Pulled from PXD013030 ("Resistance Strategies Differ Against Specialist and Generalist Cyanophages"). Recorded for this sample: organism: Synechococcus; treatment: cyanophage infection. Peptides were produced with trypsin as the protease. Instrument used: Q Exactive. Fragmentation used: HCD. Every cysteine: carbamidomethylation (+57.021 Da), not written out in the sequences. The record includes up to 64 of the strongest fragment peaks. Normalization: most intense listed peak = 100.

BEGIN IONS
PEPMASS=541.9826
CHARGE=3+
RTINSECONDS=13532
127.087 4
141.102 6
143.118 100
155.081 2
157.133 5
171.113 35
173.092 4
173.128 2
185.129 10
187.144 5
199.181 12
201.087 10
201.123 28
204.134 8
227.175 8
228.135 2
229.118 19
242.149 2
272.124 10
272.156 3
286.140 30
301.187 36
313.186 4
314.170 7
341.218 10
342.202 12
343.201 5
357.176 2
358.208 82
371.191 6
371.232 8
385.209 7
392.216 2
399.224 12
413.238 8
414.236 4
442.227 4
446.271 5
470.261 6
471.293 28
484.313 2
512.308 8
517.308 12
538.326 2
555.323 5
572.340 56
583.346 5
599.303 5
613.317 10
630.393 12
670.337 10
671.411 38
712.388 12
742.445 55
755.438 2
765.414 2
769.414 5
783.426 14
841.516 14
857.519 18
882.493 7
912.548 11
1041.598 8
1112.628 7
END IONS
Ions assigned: no assignments
Assignment: no peptide assigned